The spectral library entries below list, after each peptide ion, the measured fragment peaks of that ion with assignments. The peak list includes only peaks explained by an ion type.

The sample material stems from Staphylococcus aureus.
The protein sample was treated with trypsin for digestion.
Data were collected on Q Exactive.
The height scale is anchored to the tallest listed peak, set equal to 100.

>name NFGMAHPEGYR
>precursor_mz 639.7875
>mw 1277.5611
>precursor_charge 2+
120.081 [8] (imm F)
136.075 [6] (imm Y)
175.119 [6] (y1)
209.103 [4] (internal AH)
234.123 [26] (a2)
245.092 [4] (b2-17)
262.118 [23] (b2)
302.112 [5] (b3-17)
319.139 [25] (b3)
370.676 [3] (y6-18^2)
395.203 [11] (y3)
397.164 [5] (internal GMAH)
450.180 [3] (b4)
480.720 [3] (y8^2)
524.246 [3] (y4)
603.284 [3] (y5-18)
604.272 [7] (y5-17)
621.298 [100] (y5)
630.281 [10] (a6)
658.274 [11] (b6)
758.356 [49] (y6)
829.393 [33] (y7)
960.434 [12] (y8)
1000.428 [3] (y9-17)
1017.456 [76] (y9)
1164.524 [15] (y10)
Estimated confidence: 99%

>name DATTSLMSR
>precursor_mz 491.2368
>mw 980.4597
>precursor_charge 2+
159.076 [44] (a2)
171.076 [4] (internal TS-18)
175.107 [6] (internal TT-28)
175.119 [10] (y1)
185.092 [12] (internal TT-18)
187.071 [29] (b2)
189.086 [23] (internal TS)
203.102 [6] (internal TT)
260.123 [4] (a3)
270.108 [16] (b3-18)
288.118 [9] (b3)
371.155 [9] (b4-18)
376.164 [5] (y3-17)
393.191 [28] (y3)
506.274 [39] (y4)
575.296 [6] (y5-18)
593.306 [100] (y5)
676.344 [8] (y6-18)
694.353 [85] (y6)
777.386 [4] (y7-18)
795.401 [62] (y7)
Estimated confidence: 99%

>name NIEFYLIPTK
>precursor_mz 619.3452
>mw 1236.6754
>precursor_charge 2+
120.081 [3] (imm F)
129.102 [2] (y1-18)
130.086 [2] (y1-17)
136.075 [6] (imm Y)
147.112 [6] (y1)
171.112 [1] (internal PT-28)
199.107 [4] (internal PT)
200.139 [78] (a2)
211.107 [3] (b2-17)
215.138 [2] (internal IE-28)
228.134 [27] (b2)
230.149 [2] (y2-18)
243.133 [3] (internal IE)
248.160 [9] (y2)
249.123 [3] (internal EF-28)
277.117 [6] (internal EF)
277.154 [4] (internal YL)
283.143 [3] (internal FY-28)
311.138 [7] (internal FY)
327.202 [7] (y3-18)
339.164 [2] (b3-18)
340.150 [5] (b3-17)
345.212 [100] (y3)
357.176 [13] (b3)
390.201 [2] (internal IEF)
422.171 [10] (internal EFY-18)
424.222 [9] (internal FYL)
440.181 [19] (internal EFY)
458.296 [14] (y4)
487.217 [2] (b4-17)
504.244 [3] (b4)
537.307 [2] (internal FYLI)
553.265 [21] (internal IEFY)
571.380 [10] (y5)
650.278 [2] (b5-17)
667.306 [2] (b5)
734.442 [14] (y6)
780.389 [1] (b6)
881.510 [23] (y7)
992.543 [4] (y8-18)
1010.554 [41] (y8)
Estimated confidence: 99%

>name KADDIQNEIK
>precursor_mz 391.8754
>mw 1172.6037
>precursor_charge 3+
129.102 [19] (y1-18)
130.086 [10] (y1-17)
147.113 [17] (y1)
260.196 [21] (y2)
297.155 [5] (b3-18)
302.098 [3] (internal ADD)
315.166 [17] (b3)
354.141 [5] (internal QNE-18)
371.228 [11] (y3-18)
372.150 [8] (internal QNE)
384.187 [13] (b7-18^2)
389.239 [5] (y3)
402.199 [3] (a4)
412.182 [14] (b4-18)
430.193 [100] (b4)
486.255 [8] (y4-17)
503.282 [46] (y4)
515.282 [21] (a5)
525.266 [4] (b5-18)
543.276 [24] (b5)
613.331 [9] (y5-18)
614.313 [59] (y5-17)
631.340 [15] (y5)
Estimated confidence: 99%